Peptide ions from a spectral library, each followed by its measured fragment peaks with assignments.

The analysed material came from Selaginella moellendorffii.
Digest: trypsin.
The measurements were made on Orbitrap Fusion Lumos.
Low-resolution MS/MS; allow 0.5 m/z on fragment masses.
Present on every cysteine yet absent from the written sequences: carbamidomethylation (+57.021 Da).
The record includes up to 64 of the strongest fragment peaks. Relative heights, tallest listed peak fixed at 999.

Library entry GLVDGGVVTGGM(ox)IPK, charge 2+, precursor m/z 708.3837
244.16(111)
515.97(413)
516.85(92)
559.14(118)
570.52(90) [a(7)]
580.43(158) [b(7)-H2O]
581.39(144)
582.33(89)
588.51(120)
598.50(350) [b(7)]
602.35(999)
603.02(322)
605.54(114)
618.51(276) [y(6)]
620.12(95)
623.58(118) [y(13)++]
629.31(91)
630.24(138)
642.61(102)
656.74(176)
669.18(126)
676.48(176)
678.78(92)
679.49(110) [b(8)-H2O]
680.76(161)
684.43(97)
685.84(115)
686.57(418)
687.55(346)
688.49(139)
690.31(460)
691.38(123)
692.22(188)
693.37(153)
694.71(204)
695.82(85)
696.55(321)
697.57(400) [b(8)]
698.77(754)
699.60(693)
719.59(429) [y(7)]
720.64(103) [y(7) M+1]
798.55(238) [b(9)]
809.75(147)
810.53(116)
818.62(764) [y(8)]
819.70(155) [y(8) M+1]
832.72(94)
834.79(118)
839.78(128)
853.95(92)
883.70(96)
910.65(184)
911.67(225)
912.66(99)
918.77(91)
931.78(131)
981.68(108)
1030.75(329)
1031.78(307)
1032.81(178)
1146.94(138)
1172.94(277)
1173.81(165)
Posterior probability: 0.99

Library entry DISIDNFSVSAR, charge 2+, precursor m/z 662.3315
333.17(125)
411.39(193) [b(4)-H2O]
432.61(154) [y(4)]
519.36(94) [y(5)]
530.70(130)
532.70(99)
539.65(100)
546.83(112)
548.74(306) [y(10)++]
563.13(87)
580.62(255)
589.54(148)
594.90(139)
600.58(171)
601.20(99)
607.99(216)
609.66(160)
624.32(291)
625.29(106)
627.51(139)
640.57(321) [b(6)-H2O]
642.56(88)
644.11(845)
645.33(309)
646.16(84)
647.80(107)
648.62(102)
651.26(232)
652.18(121)
653.22(723) [precursor-H2O++]
654.01(465)
698.82(86)
704.69(142)
729.68(159)
736.47(99)
745.66(147)
753.54(263)
780.78(149) [y(7)]
787.71(83) [b(7)-H2O]
789.93(101)
796.42(247)
797.27(505)
798.06(182)
849.74(132)
850.98(88)
857.19(90)
858.71(83)
869.89(380)
870.93(999)
871.76(87)
872.47(96)
878.70(83) [y(8)-NH3]
883.04(118)
892.62(138) [b(8)]
895.66(269) [y(8)]
919.92(82)
974.46(97)
993.60(91)
1012.93(80)
1021.90(84)
1080.96(88)
1095.84(351) [y(10)]
1096.87(151) [y(10) M+1]
1110.68(91)
Posterior probability: 0.99

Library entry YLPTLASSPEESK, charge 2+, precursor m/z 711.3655
272.18(30)
277.21(21)
300.23(30)
564.46(45)
570.47(39) [b(5)-H2O]
573.56(999) [y(11)++]
574.55(49)
581.40(24)
588.53(60) [b(5)]
589.54(61) [y(5)]
590.39(23) [y(5) M+1]
618.51(32)
630.05(34) [y(12)++]
634.66(36)
636.80(30)
641.40(22)
645.63(21)
650.71(22)
659.42(96) [b(6) or y(6)-NH3]
660.50(21)
667.70(24)
676.53(87) [y(6)]
679.80(29)
680.75(25)
682.20(25)
684.56(59)
685.67(57)
691.60(27)
692.69(56)
693.66(184)
694.64(62)
696.89(149)
697.73(23)
699.01(42)
700.09(33)
701.86(124)
702.69(536) [precursor-H2O++]
703.54(37)
704.89(24)
721.49(41)
722.44(25)
746.60(38) [b(7)]
747.57(31)
763.58(104) [y(7)]
764.61(32) [y(7) M+1]
792.63(36)
833.62(40) [b(8)]
834.63(158) [y(8)]
835.52(41) [y(8) M+1]
838.59(32)
844.47(22)
873.91(22)
906.71(63)
907.74(26)
947.82(33)
951.67(35)
977.70(24)
1003.50(37)
1021.76(46)
1022.67(21)
1122.76(276)
1123.79(111)
1145.78(217) [y(11)]
1146.83(77) [y(11) M+1]
Posterior probability: 0.95

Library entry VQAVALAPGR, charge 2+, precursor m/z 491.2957
228.13(70)
329.34(127) [y(3)]
372.72(63)
375.51(51)
384.20(49)
385.19(54)
390.18(52)
398.46(129) [b(4)]
400.43(146) [y(4)]
401.53(55) [y(4) M+1]
404.31(57)
424.15(64)
432.30(54)
434.25(86)
434.99(60)
442.21(109)
446.39(109)
448.12(55)
449.61(99)
451.12(117)
452.96(72)
454.08(103)
455.38(93)
459.43(130)
460.52(77)
466.01(68)
469.00(101)
469.73(103)
470.79(197)
471.94(84)
473.01(272)
473.91(172)
475.02(135)
479.09(330)
480.12(258)
481.06(79)
482.06(999) [precursor-H2O++]
483.03(712)
484.77(292)
513.40(112) [y(5)]
523.41(224)
557.92(58)
572.11(218)
573.34(102)
582.66(142) [b(6)]
584.54(223) [y(6)]
585.65(115) [y(6) M+1]
605.53(80)
606.63(59)
610.63(824)
611.46(211)
614.11(92)
615.22(49)
621.47(72)
639.74(83)
645.74(112)
653.47(81)
671.76(52)
677.15(49)
683.63(158) [y(7)]
754.65(348) [y(8)]
755.66(88) [y(8) M+1]
796.55(135)
818.70(52)
Posterior probability: 0.99

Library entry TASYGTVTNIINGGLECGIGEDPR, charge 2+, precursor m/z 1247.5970
817.32(249)
903.71(644) [y(8)]
904.68(226) [y(8) M+1]
1000.07(390)
1032.66(579) [y(9)]
1078.50(217)
1085.69(221)
1097.25(509)
1098.42(353)
1100.77(252)
1101.78(221)
1103.74(646) [b(11)-H2O]
1104.73(253)
1105.62(309)
1109.18(304)
1122.13(643)
1128.31(310)
1139.13(356)
1162.04(353) [y(22)++]
1170.08(288)
1180.36(206)
1197.49(230) [y(23)++]
1202.91(653) [y(11)]
1203.81(210) [y(11) M+1]
1207.98(828)
1213.34(247)
1222.24(230)
1226.02(262)
1228.43(220)
1229.47(372)
1259.78(226) [y(12)]
1343.62(370)
1357.18(395)
1366.30(624)
1370.29(746)
1373.81(999) [y(13)]
1375.59(232)
1392.27(231)
1394.54(238)
1427.31(250)
1444.94(643)
1445.90(404)
1446.88(264)
1462.73(311)
1469.91(293) [y(14)-NH3]
1485.49(243)
1486.97(403) [y(14)]
1487.92(232) [y(14) M+1]
1488.79(562)
1592.06(342) [b(16)]
1618.98(250)
1662.01(209)
1714.00(243) [y(16)]
1752.21(219) [b(17)]
1753.25(231) [b(17) M+1]
1783.25(235)
1815.31(448) [y(17)]
1816.17(525) [y(17) M+1]
1887.21(216)
1898.05(612)
1904.27(358)
1905.20(199)
1922.31(392) [b(19)]
1946.23(246)
Posterior probability: 0.99